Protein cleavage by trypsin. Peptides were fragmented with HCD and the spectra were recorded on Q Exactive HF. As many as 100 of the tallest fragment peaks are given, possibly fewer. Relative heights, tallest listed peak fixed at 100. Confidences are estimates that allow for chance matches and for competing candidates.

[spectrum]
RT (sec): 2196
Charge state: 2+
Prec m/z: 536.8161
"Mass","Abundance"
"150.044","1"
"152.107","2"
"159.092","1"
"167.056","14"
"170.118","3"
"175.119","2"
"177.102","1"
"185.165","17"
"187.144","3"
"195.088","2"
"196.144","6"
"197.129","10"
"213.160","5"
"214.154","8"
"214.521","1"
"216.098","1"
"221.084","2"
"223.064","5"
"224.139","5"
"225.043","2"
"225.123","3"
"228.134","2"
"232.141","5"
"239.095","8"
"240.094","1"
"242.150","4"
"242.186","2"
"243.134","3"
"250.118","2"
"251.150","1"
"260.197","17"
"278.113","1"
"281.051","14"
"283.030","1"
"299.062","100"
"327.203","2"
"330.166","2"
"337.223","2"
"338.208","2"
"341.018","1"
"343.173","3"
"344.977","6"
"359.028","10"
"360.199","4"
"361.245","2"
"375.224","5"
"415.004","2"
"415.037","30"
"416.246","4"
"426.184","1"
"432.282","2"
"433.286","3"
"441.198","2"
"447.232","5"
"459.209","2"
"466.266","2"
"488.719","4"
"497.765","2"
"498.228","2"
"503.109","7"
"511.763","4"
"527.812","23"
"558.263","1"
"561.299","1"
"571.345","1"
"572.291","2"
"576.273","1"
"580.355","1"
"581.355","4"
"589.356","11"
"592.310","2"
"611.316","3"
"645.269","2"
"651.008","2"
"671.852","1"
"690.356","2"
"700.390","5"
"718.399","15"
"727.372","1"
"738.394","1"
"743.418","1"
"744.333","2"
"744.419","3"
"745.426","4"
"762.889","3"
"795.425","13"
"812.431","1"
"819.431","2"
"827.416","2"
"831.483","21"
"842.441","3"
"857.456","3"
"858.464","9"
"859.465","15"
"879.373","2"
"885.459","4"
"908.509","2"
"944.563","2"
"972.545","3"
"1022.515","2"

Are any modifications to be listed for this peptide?
Yes, record hydroxyisobutyrylation on K5.

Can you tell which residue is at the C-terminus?
That is lysine (K).

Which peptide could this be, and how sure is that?
1. QLLEK[hydroxyisobutyryl]DLK, probability 90%

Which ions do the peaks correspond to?
a2 214.154, b2-H2O 224.139, b2-NH3 225.123, b2 242.150, y2-H2O 242.186, y2 260.197, b3-H2O 337.223, b3-NH3 338.208, y3 375.224, y6^2 416.246, EK[hydroxyisobutyryl]D-H2O internal 441.198, EK[hydroxyisobutyryl]D internal 459.209, b4-H2O 466.266, prec-H2O^2 527.812, y4-H2O 571.345, LEK[hydroxyisobutyryl]D internal 572.291, y4 589.356, y5-H2O 700.390, y5 718.399, b6-H2O 795.425, y6 831.483, b7-H2O 908.509, y7 944.563

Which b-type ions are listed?
b2.

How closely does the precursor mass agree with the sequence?
Theory gives m/z 536.8161; the error is then +0.1 ppm.

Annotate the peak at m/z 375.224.
The signal at m/z 375.224 corresponds to y3, namely the last 3 residues (DLK), charge 1+.

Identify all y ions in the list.
y2, y3, y4, y5, y6 and y7.